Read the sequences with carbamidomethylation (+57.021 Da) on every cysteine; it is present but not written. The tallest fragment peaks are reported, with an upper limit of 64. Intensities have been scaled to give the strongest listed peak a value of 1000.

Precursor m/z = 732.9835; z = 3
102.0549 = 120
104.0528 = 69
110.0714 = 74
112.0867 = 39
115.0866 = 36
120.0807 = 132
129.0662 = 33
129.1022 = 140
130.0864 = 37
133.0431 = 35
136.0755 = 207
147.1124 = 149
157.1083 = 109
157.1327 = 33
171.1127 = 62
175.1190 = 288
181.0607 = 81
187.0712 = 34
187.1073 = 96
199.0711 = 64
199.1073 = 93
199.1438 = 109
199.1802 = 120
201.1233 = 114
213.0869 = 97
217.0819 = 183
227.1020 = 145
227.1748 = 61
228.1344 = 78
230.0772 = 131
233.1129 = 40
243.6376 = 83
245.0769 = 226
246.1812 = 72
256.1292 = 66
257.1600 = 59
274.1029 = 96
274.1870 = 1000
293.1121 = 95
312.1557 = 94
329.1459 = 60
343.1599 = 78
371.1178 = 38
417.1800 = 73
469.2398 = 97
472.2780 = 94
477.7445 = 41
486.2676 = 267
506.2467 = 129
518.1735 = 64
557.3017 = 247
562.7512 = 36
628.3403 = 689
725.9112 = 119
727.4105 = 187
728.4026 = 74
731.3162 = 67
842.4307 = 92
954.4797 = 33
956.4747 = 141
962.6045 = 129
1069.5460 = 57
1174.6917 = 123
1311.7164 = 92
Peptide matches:
#1 DQ(+0.98)SGEYECSALNDVAAPDVR (firm, 99%)
Modified residues: deamidation on Q2; Monoisotopic mass: 2195.9277 Da; Precursor mass error: +0.4 ppm; Explained intensity: 64%; Bonds covered: 10 of 19
Identified fragments:
- imm. E, 102.0549
- imm. R-NH3, 112.0867
- imm. C(cam), 133.0431
- imm. Y, 136.0755
- y1-H2O, 157.1083
- int. VA, 171.1127
- y1, 175.1190
- int. GE, 187.0712
- int. PD, 213.0869
- a2, 217.0819
- int. LN, 228.1344
- int. ND, 230.0772
- y4(2+), 243.6376
- b2, 245.0769
- y2-NH3, 257.1600
- int. Q(+0.98)SG, 274.1029
- y2, 274.1870
- int. EY, 293.1121
- int. PDV, 312.1557
- int. NDV, 329.1459
- int. LND, 343.1599
- b4-H2O, 371.1178
- y4-NH3, 469.2398
- y4, 486.2676
- b5, 518.1735
- y5, 557.3017
- y6, 628.3403
- y7, 727.4105
- y8, 842.4307
- y9, 956.4747

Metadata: Species: Homo sapiens. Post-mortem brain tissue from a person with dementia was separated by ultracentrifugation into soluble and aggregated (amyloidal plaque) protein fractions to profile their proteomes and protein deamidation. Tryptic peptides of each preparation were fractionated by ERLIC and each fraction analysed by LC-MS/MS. Conditions of this sample: run type: fraction series; material: post-mortem brain tissue; clinical group: dementia; fraction: ERLIC fraction 18. Cleaved with trypsin. MS2 fragmentation method: HCD.